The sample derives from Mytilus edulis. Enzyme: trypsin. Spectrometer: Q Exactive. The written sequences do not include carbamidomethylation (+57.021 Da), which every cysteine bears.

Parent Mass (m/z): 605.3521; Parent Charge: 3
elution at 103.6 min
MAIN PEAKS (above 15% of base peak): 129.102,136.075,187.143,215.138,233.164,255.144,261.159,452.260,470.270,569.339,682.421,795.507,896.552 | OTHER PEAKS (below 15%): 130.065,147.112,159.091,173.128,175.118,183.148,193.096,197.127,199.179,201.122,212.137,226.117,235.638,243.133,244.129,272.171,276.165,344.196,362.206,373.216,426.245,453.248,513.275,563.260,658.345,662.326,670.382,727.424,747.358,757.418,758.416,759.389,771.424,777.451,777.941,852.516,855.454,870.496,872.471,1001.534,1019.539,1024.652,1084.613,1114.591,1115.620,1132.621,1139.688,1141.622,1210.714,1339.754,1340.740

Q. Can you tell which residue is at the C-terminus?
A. The residue is arginine (R).

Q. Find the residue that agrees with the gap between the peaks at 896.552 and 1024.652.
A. Measured gap 128.100 versus residue mass 128.095: a match to lysine (K).

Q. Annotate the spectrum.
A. 470.27 [y4], 233.16 [a2], 682.42 [y6], 569.34 [y5], 896.55 [y8], 795.51 [y7], 215.14 [internal LT], 187.14 [internal LT-CO], 255.14 [y2-NH3], 261.16 [b2], 452.26 [y4-H2O], 272.17 [y2], 1019.54 [b9], 235.64 [y4²⁺], 175.12 [y1], 344.20 [b3-H2O], 1210.71 [y11], 1132.62 [b10], 362.21 [b3], 1001.53 [b9-H2O], 1024.65 [y9], 670.38 [y12²⁺], 276.17 [y5-H2O²⁺], 453.25 [y4-NH3], 373.22 [y3], 1339.75 [y12], 243.13 [internal LE], 777.45 [y14²⁺], 197.13 [internal VP], 244.13 [internal DK]

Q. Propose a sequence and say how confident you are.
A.
- FLTLEADKTLLVPTPR: 0.99

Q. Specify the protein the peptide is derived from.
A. Methenyltetrahydrofolate synthase domain-containing protein (MEDL_30568, A0A8S3SCC6), residues 84 to 99.